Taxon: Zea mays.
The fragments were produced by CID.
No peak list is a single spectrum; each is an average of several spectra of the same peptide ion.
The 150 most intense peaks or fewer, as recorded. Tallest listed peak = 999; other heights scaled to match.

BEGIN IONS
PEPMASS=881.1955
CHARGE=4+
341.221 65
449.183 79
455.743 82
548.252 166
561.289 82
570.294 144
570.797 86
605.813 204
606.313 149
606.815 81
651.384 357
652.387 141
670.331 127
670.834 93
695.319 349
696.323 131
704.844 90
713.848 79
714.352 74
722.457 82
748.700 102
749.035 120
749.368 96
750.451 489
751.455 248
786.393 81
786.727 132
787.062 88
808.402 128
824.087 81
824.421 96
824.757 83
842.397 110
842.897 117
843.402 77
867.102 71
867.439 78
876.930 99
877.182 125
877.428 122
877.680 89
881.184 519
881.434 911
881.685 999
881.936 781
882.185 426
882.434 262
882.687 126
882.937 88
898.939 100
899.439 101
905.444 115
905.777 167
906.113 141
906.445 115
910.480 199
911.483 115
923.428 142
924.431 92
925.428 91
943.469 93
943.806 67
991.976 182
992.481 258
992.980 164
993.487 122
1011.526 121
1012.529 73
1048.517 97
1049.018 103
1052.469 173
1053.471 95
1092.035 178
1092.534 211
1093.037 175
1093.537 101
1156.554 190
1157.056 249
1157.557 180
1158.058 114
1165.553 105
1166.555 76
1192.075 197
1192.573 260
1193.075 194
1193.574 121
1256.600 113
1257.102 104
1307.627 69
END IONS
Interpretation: ALRPGGVVC[+57.0215]TQAESIWLHMHIIEDIFVNC[+57.0215]R (firm)
Mods: carbamidomethylation on C9 and carbamidomethylation on C29 | Elemental formula: C155H245N45O43S3 | Explained intensity: 91% | Bond coverage: 20 of 29
Identified fragments: b3 at 341.221, y3 at 449.183, b9(2+) at 455.743, y4 at 548.252, b11-18(2+) at 561.289, b11(2+) at 570.294, b11(2+) M+1 at 570.797, b12(2+) at 605.813, b12(2+) M+1 at 606.313, b12(2+) M+2 at 606.815, b7 at 651.384, b7 M+1 at 652.387, b13(2+) at 670.331, b13(2+) M+1 at 670.834, y5 at 695.319, y5 M+1 at 696.323, b14-18(2+) at 704.844, b14(2+) at 713.848, b14(2+) M+1 at 714.352, a8 at 722.457, b20(3+) at 748.700, b20(3+) M+1 at 749.035, b20(3+) M+2 at 749.368, b8 at 750.451, b8 M+1 at 751.455, b21(3+) at 786.393, b21(3+) M+1 at 786.727, b21(3+) M+2 at 787.062, y6 at 808.402, b22(3+) at 824.087, b22(3+) M+1 at 824.421, b22(3+) M+2 at 824.757, y13(2+) at 842.397, y13(2+) M+1 at 842.897, y13(2+) M+2 at 843.402, b23(3+) at 867.102, b23(3+) M+1 at 867.439, prec-17(4+) at 876.930, prec-17(4+) M+1 at 877.182, prec-17(4+) M+2 at 877.428, prec-17(4+) M+3 at 877.680, prec(4+) at 881.184, prec(4+) M+1 at 881.434, prec(4+) M+2 at 881.685, prec(4+) M+3 at 881.936, y14(2+) at 898.939, y14(2+) M+1 at 899.439, b24(3+) at 905.444, b24(3+) M+1 at 905.777, b24(3+) M+2 at 906.113, b24(3+) M+3 at 906.445, b9 at 910.480, b9 M+1 at 911.483, y7 at 923.428, y7 M+1 at 924.431, y7 M+2 at 925.428, y15(2+) at 991.976, y15(2+) M+1 at 992.481, y15(2+) M+2 at 992.980, y15(2+) M+3 at 993.487, b10 at 1011.526, b10 M+1 at 1012.529, y16(2+) at 1048.517, y16(2+) M+1 at 1049.018, y8 at 1052.469, y8 M+1 at 1053.471, y17(2+) at 1092.035, y17(2+) M+1 at 1092.534, y17(2+) M+2 at 1093.037, y17(2+) M+3 at 1093.537, y18(2+) at 1156.554, y18(2+) M+1 at 1157.056, y18(2+) M+2 at 1157.557, y18(2+) M+3 at 1158.058, y9 at 1165.553, y9 M+1 at 1166.555, y19(2+) at 1192.075, y19(2+) M+1 at 1192.573, y19(2+) M+2 at 1193.075, y19(2+) M+3 at 1193.574